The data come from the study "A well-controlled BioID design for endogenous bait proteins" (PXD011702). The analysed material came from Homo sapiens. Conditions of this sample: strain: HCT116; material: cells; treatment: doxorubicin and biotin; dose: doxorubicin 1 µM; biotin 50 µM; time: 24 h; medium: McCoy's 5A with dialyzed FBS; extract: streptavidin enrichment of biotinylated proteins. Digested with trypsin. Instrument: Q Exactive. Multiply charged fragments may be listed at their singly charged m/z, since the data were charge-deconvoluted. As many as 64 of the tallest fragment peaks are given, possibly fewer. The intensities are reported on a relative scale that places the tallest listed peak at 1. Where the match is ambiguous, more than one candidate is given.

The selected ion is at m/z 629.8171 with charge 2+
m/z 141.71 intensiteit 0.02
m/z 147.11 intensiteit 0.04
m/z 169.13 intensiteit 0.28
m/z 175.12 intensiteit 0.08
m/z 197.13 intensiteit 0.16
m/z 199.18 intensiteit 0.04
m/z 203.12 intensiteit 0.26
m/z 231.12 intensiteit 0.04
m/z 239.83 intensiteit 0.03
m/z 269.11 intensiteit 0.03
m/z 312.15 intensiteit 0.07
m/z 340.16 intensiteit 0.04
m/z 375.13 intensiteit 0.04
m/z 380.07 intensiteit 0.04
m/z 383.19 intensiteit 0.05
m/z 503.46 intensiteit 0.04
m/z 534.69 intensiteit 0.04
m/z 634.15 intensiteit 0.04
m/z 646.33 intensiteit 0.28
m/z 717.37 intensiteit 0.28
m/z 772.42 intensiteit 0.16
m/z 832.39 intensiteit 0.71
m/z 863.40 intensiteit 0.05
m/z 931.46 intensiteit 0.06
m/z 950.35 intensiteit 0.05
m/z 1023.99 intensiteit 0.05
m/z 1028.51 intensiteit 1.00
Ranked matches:
1. MVPVDAPNPYR (very strong)
PTMs: none | Monoisotopic mass: 1257.6176 Da | Precursor error: +1.6 ppm | Share of listed intensity explained: 82% | Cleavages seen: 6 of 10 | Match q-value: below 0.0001 | Protein match: Mucosa-associated lymphoid tissue lymphoma translocation protein 1 (MALT1, Q9UDY8) | Protein positions: 425-435 | Taxon: Homo sapiens | Observed mass: 1257.620 Da | Termini: one end was not made by the enzyme | Order taken from the database: M1-V2, P7-Y10
Peak labels:
y1+	175.12
y5+	646.33
y6+	717.37
y7+	832.39
y8+	931.46
y9+	1028.51
b2+	231.12
a2+	203.12
int VP-CO	169.13
int VP	197.13
int PVD	312.15
int PVDA	383.19